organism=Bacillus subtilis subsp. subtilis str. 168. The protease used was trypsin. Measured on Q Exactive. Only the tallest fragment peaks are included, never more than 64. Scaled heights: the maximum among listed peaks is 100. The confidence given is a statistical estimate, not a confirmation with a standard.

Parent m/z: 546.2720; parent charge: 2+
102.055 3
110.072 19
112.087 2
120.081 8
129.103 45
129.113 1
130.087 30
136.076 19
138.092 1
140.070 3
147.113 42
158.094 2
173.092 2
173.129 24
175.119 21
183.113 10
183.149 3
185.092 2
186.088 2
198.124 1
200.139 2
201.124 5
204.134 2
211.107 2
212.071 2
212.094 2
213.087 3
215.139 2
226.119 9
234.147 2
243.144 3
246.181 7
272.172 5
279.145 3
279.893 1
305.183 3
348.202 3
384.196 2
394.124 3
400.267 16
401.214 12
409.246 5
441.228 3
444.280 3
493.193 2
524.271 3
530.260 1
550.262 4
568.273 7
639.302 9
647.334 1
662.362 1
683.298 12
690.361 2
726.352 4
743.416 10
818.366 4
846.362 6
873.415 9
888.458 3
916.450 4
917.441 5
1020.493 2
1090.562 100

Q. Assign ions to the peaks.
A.
y1 +K	147.11
y2 +V	246.18
y3 +Y	409.25
y4 +D	524.27
y5 +D	639.30
y6^2 +K	384.20
b2 +(pyro)-QV	211.11
b5 +NKD	568.27
b6 +D	683.30
b7 +Y	846.36
y1-H2O	129.10
y1-NH3	130.09
b5-H2O	550.26
a2	183.11
a7	818.37
internal-DDY	394.12
internal-DDYV	493.19
immonium Y	136.08

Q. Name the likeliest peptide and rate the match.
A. (pyro)-QVNKDDYVK (confidence 99%)

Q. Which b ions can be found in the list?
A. b2, b5, b6 and b7.